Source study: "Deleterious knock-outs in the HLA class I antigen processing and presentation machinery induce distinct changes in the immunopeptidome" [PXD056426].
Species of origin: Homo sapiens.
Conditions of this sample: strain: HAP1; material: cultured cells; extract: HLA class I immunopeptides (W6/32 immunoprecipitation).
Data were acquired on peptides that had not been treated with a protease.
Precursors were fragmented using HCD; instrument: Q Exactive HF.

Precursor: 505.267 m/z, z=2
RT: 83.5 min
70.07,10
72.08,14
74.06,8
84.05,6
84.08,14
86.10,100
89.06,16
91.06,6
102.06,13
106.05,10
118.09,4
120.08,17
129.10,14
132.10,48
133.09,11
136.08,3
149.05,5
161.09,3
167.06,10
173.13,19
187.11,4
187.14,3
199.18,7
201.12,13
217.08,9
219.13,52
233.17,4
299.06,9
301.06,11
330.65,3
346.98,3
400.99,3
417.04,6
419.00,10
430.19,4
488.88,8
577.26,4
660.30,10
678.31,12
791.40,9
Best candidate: KEGDFTLSL
Estimated probability: 0.99
Mods: none
Monoisotopic mass: 1008.5128 Da
Protein: Tripartite motif-containing protein 2 (TRIM2, Q9C040)
Residues: 397-405
Measured neutral mass: 1008.519 Da
Peak identities:
imm T: 74.06
imm E-H2O: 84.05
imm K-NH3: 84.08
imm L/I: 86.10
imm E: 102.06
imm F: 120.08
y1+: 132.10
y2-H2O+: 201.12
y2+: 219.13
b6-H2O++: 330.65
b4+: 430.19
b5+: 577.26
b6-H2O+: 660.30
b6+: 678.31
b7+: 791.40